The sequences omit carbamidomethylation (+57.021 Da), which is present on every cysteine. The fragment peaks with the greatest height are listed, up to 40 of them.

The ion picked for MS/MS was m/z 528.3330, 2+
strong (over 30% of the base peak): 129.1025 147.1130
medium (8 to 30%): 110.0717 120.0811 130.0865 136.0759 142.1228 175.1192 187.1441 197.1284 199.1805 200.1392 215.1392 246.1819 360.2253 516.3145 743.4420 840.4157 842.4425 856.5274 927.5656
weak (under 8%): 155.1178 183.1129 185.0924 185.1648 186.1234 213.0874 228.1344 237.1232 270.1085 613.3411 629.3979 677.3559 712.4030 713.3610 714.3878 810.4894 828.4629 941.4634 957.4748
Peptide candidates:
1) KALNLGVNVK 99%
Modified residues: none
Monoisotopic mass: 1054.6499 Da
Mass error: +1.5 ppm
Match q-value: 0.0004
Precursor neutral mass: 1054.651 Da
Residues the ladder does not order: G6-V7
Assigned peaks:
129.1025 → y1-H2O
130.0865 → y1-NH3
147.1130 → y1
183.1129 → b2-NH3
200.1392 → b2
246.1819 → y2
360.2253 → y3
516.3145 → y5
629.3979 → y6
743.4420 → y7
810.4894 → b8
856.5274 → y8
927.5656 → y9

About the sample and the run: The sample was digested using trypsin. Instrument | Q Exactive.